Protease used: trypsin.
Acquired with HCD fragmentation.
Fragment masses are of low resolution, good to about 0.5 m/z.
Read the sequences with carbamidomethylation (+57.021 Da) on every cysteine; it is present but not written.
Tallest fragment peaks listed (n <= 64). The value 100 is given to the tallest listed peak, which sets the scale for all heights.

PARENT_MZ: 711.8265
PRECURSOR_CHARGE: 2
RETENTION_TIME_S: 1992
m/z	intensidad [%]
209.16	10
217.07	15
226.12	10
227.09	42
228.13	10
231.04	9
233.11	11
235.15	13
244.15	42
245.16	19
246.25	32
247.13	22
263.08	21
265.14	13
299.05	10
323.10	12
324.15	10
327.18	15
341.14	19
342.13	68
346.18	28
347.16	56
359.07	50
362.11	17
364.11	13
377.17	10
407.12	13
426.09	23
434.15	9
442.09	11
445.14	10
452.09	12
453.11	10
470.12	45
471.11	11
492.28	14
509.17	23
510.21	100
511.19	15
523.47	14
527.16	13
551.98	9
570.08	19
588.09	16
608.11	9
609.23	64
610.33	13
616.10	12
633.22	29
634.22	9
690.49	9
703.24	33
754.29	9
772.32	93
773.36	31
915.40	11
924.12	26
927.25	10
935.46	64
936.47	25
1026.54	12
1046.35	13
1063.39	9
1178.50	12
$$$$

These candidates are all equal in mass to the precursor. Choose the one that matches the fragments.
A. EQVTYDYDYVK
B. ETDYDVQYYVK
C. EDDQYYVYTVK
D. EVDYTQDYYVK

Result: C, EDDQYYVYTVK. b and y ions matched to peaks: 1 for A, 4 for B, 9 for C and 2 for D.

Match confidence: confident
Marked peaks: y_2 at 246.25, y_3 at 347.16, y_4 at 510.21, y_5 at 609.23, y_6 at 772.32, y_7 at 935.46, y_8 at 1063.39, y_9 at 1178.50, b_2-18 at 227.09, b_3-18 at 342.13, b_4-18 at 470.12, b_5-18 at 633.22, a_2 at 217.07, precursor-18^2 at 703.24, y_4 M+1 at 511.19, y_5 M+1 at 610.33, b_5-18 M+1 at 634.22, y_6 M+1 at 773.36, y_7 M+1 at 936.47